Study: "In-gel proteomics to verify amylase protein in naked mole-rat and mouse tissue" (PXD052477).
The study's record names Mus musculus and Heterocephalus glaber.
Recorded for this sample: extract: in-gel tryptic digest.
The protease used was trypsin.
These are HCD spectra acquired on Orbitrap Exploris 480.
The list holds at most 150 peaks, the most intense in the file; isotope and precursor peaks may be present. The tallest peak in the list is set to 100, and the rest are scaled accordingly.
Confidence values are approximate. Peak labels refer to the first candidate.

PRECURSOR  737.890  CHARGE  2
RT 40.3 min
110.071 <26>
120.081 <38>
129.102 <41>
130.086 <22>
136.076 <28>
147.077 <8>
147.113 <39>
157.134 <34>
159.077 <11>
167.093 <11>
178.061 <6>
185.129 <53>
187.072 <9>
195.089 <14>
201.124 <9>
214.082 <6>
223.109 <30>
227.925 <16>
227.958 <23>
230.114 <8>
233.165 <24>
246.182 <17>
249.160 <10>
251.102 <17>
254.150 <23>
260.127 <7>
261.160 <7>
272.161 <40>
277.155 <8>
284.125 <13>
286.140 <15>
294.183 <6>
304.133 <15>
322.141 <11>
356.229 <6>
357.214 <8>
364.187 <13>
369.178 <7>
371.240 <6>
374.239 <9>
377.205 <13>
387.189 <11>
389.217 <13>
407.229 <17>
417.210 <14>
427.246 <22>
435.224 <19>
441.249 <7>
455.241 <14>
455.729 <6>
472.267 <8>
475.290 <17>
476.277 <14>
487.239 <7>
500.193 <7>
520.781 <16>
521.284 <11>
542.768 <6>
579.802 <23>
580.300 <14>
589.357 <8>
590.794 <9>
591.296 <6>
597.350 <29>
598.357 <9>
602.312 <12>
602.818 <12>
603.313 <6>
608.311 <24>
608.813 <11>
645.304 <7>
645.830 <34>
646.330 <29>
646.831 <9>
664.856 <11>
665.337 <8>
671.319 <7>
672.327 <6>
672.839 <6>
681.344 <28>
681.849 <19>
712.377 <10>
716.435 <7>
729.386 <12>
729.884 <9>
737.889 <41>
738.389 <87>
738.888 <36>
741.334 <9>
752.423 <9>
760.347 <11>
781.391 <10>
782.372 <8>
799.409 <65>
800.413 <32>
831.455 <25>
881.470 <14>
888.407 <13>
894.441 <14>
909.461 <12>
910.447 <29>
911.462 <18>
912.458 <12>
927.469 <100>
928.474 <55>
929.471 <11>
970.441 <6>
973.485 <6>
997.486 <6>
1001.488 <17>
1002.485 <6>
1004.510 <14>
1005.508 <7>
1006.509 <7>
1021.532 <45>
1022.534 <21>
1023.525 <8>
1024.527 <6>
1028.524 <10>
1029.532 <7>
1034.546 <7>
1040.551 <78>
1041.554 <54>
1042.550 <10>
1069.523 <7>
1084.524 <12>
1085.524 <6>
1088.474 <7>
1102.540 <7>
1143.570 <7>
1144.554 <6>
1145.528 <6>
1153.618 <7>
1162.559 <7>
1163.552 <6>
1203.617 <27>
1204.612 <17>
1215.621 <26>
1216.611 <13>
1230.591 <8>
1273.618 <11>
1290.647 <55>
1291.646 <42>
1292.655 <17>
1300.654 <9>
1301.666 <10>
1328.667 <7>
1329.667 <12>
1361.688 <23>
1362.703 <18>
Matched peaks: 147.11 is y1+ +K, 294.18 is y2+ +F, 441.25 is y3+ +F, 597.35 is y4+ +R, 712.38 is y5+ +D, 799.41 is y6+ +S, 927.47 is y7+ +Q, 1040.55 is y8+ +L, 520.78 is y8++, 1203.62 is y9+ +Y, 602.31 is y9++, 1290.65 is y10+ +S, 645.83 is y10++, 1361.69 is y11+ +A, 681.34 is y11++, 185.13 is b2+ +IA, 272.16 is b3+ +S, 435.22 is b4+ +Y, 1328.67 is b11+, 129.10 is y1-H2O+, 130.09 is y1-NH3+, 277.16 is y2-NH3+, 909.46 is y7-H2O+, 910.45 is y7-NH3+, 455.73 is y7-NH3++, 1023.53 is y8-NH3+, 1273.62 is y10-NH3+, 672.84 is y11-NH3++, 254.15 is b3-H2O+, 417.21 is b4-H2O+, 157.13 is a2+, 407.23 is a4+, 737.89 is precursor++, 159.08 is int(AS), 223.11 is int(SY-CO), 251.10 is int(SY), 322.14 is int(ASY), 364.19 is int(SYL), 120.08 is imm(F), 136.08 is imm(Y), 521.28 is y8++ iso1, 598.36 is y4+ iso1, 602.82 is y9++ iso1, 646.33 is y10++ iso1, 646.83 is y10++ iso2, 681.85 is y11++ iso1, 800.41 is y6+ iso1, 928.47 is y7+ iso1, 929.47 is y7+ iso2, 1024.53 is y8-NH3+ iso1, 1041.55 is y8+ iso1, 1042.55 is y8+ iso2, 1204.61 is y9+ iso1, 1291.65 is y10+ iso1, 1292.66 is y10+ iso2
Rank 1: IASYLQSDRFFK (prob. 0.99)
Mods: none; Monoisotopic mass: 1473.7616 Da; Intensity explained: 54%; Cleavages seen: 11 of 11; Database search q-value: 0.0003; Stretches of unproven order: none